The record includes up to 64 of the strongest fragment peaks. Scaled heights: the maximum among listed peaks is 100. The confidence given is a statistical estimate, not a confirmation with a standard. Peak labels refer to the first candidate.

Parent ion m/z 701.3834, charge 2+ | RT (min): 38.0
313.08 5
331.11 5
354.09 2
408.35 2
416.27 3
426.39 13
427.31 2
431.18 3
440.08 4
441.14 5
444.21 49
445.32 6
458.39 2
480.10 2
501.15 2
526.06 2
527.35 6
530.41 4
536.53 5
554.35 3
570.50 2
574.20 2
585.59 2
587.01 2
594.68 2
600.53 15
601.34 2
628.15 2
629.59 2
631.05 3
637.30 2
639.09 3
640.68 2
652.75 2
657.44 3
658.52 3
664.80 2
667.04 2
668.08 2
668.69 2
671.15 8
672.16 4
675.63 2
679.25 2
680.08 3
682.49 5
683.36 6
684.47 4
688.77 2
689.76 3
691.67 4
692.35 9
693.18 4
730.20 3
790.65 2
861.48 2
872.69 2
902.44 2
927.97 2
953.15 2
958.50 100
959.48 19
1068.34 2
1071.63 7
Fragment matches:
- 313.08: b3-H2O
- 331.11: b3
- 416.27: a4
- 426.39: b4-H2O
- 431.18: y4
- 444.21: b4
- 445.32: b4 M+1
- 530.41: y5
- 600.53: y11++
- 692.35: parent-H2O++
- 958.50: y9
- 959.48: y9 M+1
Assignment: SDKIPMTVVGAQR
Chance of being right: 0.99
Elemental formula: C59H104N18O19S | Monoisotopic mass: 1400.7446 Da | Backbone bonds with an ion: 5 of 12 | Protein match: Transcription elongation factor GreA (greA, A0A1E7YU08) | Observed mass: 1400.752 Da | Residues the ladder does not order: S1-D2, P5-V8, G10-R13

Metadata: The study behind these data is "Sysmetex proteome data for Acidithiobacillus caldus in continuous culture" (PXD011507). Sample from Acidithiobacillus caldus. The sample: strain: DSM 8584; genome: GCF_000175575.2; setting: axenic continuous culture, 38 °C; medium: Mackintosh basal salt medium with 5 mM potassium tetrathionate, pH 2.0. Proteins were subjected to digestion with trypsin. The fragmentation method was CID, and the measurements were made on LTQ Orbitrap Elite. Fragment tolerance: 0.5 m/z.